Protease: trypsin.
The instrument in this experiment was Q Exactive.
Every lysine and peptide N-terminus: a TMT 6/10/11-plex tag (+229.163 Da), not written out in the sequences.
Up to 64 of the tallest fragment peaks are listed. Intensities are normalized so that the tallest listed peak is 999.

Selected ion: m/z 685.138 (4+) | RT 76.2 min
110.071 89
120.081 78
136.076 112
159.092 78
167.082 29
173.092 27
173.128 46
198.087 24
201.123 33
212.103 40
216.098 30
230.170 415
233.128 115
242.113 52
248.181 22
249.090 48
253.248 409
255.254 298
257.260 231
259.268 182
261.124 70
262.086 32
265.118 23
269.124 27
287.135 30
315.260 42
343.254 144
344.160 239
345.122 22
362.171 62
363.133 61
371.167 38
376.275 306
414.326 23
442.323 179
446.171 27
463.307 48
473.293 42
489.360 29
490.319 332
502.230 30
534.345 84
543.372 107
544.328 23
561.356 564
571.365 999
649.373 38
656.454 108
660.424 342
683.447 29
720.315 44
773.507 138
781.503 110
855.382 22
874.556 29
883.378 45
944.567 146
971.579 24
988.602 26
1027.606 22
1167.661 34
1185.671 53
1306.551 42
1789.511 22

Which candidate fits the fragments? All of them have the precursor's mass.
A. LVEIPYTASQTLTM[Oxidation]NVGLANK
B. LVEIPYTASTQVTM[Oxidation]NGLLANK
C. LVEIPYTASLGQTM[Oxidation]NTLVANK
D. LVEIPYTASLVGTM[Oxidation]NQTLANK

Answer: C
Matched b and y ions stand at 8 for A, 8 for B, 12 for C and 8 for D.

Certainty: 0.99
Assigned peaks: 571.365 b3, 561.356 y3, 230.170 intact tag, 660.424 y4, 490.319 y2, 376.275 y1, 344.160 internal-PYT-H2O, 442.323 b2, 944.567 b6, 343.254 b1, 773.507 y5, 233.128 internal-PY-CO, 136.076 immonium Y, 781.503 b5, 543.372 a3, 261.124 internal-PY, 362.171 internal-PYT, 363.133 internal-TM[Oxidation]N, 1185.671 b9-H2O, 249.090 internal-TM[Oxidation], 173.128 internal-SL-CO, 315.260 a1, 473.293 y2-NH3, 201.123 internal-SL, 262.086 internal-M[Oxidation]N, 287.135 internal-GQT, 216.098 internal-NT, 874.556 y6, 269.124 internal-GQT-H2O, 173.092 internal-TA, 988.602 y7, 971.579 y7-NH3, 198.087 internal-NT-H2O, 544.328 y3-NH3, 265.118 internal-YT, 414.326 a2, 345.122 internal-TM[Oxidation]N-H2O, 1027.606 b7-H2O